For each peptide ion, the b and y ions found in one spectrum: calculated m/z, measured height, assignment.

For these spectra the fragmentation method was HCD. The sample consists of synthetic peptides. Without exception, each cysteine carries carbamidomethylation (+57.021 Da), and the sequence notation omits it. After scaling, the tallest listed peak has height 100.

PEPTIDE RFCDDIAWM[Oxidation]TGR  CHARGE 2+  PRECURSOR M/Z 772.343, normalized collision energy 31
175.119(20) y1, 232.140(10) y2, 304.177(3) b2, 333.188(9) y3, 464.207(3) b3, 532.735(2) b8(2+), 579.234(83) b4, 606.252(2) b9(2+)
666.303(3) y5, 694.261(100) b5, 737.340(5) y6, 807.345(12) b6, 850.424(36) y7, 878.383(34) b7, 965.451(25) y8, 1064.462(20) b8
1080.478(3) y9, 1211.497(7) b9, 1240.509(3) y10, 1369.566(4) b11, 1387.577(8) y11

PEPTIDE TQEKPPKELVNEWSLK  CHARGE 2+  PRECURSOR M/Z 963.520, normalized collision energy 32
147.113(14) y1, 230.114(75) b2, 260.197(11) y2, 347.229(20) y3, 359.156(57) b3, 487.251(5) b4, 533.308(15) y4, 584.304(8) b5
662.351(4) y5, 671.872(4) y11(2+), 697.370(3) b12(2+), 720.398(41) y12(2+), 776.394(18) y6, 784.446(13) y13(2+), 833.925(4) b14(2+), 848.967(3) y14(2+)
875.462(7) y7, 890.467(2) b15(2+), 938.494(3) b8, 988.546(9) y8, 1051.578(4) b9, 1117.589(10) y9, 1150.647(4) b10, 1245.684(7) y10
1264.690(2) b11, 1342.737(18) y11, 1393.732(7) b12, 1439.789(100) y12, 1579.812(4) b13

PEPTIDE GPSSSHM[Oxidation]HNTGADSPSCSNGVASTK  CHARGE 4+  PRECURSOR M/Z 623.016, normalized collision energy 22
248.160(5) y2, 335.193(12) y3, 338.685(5) y7(2+), 382.201(8) y8(2+), 406.230(27) y4, 462.216(24) y9(2+), 493.869(10) b15(3+), 505.298(8) y5
522.879(33) b16(3+), 554.259(18) y11(2+), 562.320(44) y6, 576.223(10) b17(3+), 648.257(15) b13(2+), 662.255(20) b20(3+), 676.362(33) y7, 691.773(100) b14(2+)
695.278(10) b21(3+), 763.394(58) y8, 783.815(45) b16(2+), 863.831(13) b17(2+), 907.347(8) b18(2+), 923.425(17) y9, 992.879(12) b20(2+), 1010.457(8) y10

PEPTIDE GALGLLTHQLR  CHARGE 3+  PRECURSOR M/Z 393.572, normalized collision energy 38
129.066(19) b2, 175.119(42) y1, 242.150(5) b3, 277.164(35) y4(2+), 288.203(17) y2, 327.688(34) y5(2+), 384.230(12) y6(2+), 416.262(42) y3
553.320(62) y4, 654.368(100) y5, 767.452(57) y6, 937.558(6) y8

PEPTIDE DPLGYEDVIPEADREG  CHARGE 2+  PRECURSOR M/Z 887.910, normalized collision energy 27
213.087(11) b2, 326.171(11) b3, 361.183(5) y3, 383.193(19) b4, 476.210(3) y4, 546.256(13) b5, 547.247(7) y5, 675.298(12) b6
676.290(4) y6, 773.342(100) y7, 781.870(1) y14(2+), 785.873(1) b14(2+), 790.325(11) b7, 830.397(4) y15(2+), 850.394(1) b15(2+), 886.427(25) y8
889.394(24) b8, 985.495(10) y9, 1002.478(19) b9, 1100.522(17) y10, 1229.564(25) y11, 1299.610(1) b12, 1392.628(11) y12, 1449.649(24) y13
1562.733(3) y14

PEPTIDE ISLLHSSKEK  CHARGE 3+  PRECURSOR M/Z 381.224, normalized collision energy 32
147.113(65) y1, 201.123(100) b2, 276.155(20) y2, 314.207(7) b3, 358.190(89) y6(2+), 404.250(9) y3, 414.732(49) y7(2+), 471.274(12) y8(2+)
491.282(29) y4, 514.790(59) y9(2+), 578.314(98) y5, 715.373(94) y6, 828.457(32) y7